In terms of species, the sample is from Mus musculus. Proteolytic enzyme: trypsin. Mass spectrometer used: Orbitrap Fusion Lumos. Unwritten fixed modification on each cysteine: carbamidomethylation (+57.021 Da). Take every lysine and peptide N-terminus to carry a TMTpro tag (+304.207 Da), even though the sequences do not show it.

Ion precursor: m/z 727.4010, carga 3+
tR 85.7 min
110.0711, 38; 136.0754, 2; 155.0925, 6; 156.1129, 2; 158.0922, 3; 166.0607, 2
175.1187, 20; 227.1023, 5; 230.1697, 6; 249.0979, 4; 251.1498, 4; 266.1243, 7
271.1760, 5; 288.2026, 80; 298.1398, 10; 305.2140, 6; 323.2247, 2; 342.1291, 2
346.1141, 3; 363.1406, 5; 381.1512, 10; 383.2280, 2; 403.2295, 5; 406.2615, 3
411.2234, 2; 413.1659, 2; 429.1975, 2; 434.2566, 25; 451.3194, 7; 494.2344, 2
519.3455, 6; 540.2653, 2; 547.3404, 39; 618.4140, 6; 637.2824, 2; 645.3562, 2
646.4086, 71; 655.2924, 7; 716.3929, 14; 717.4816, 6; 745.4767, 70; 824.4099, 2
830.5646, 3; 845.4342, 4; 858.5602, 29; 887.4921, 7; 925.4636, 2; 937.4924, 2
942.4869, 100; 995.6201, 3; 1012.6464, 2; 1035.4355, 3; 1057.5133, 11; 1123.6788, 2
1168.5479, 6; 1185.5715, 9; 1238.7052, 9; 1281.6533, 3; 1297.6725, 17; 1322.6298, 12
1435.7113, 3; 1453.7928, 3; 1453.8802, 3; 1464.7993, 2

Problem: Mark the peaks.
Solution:
175.12 y1 +R
288.20 y2 +I
403.23 y3 +D
645.36 y5 +LE
716.39 y6 +A
845.43 y7 +E
942.49 y8 +P
1057.51 y9 +D
1185.57 y10 +Q
1322.63 y11 +H
1435.71 y12 +I
434.26 b1 +E
547.34 b2 +I
646.41 b3 +V
745.48 b4 +V
858.56 b5 +I
995.62 b6 +H
1123.68 b7 +Q
1238.71 b8 +D
1464.80 b10 +PE
158.09 y1-NH3
271.18 y2-NH3
925.46 y8-NH3
1168.55 y10-NH3
406.26 a1
519.35 a2
618.41 a3
717.48 a4
830.56 a5
227.10 int PE
251.15 int IH
266.12 int HQ
298.14 int PEA
342.13 int DPE
381.15 int HQD
411.22 int PEAL
413.17 int DPEA
429.20 int ALED
494.23 int IHQD
540.27 int PEALE
655.29 int PEALED
110.07 immonium H
305.21 cleaved tag

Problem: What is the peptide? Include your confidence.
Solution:
1. EIVVIHQDPEALEDIR (99%)

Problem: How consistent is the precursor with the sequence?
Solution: Theoretical m/z 727.4009; mass error +0.1 ppm.

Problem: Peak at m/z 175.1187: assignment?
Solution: Identity of m/z 175.1187: y1 - the last residue (R), charge 1+.

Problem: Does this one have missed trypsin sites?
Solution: No, none.

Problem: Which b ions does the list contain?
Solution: b1, b2, b3, b4, b5, b6, b7, b8 and b10.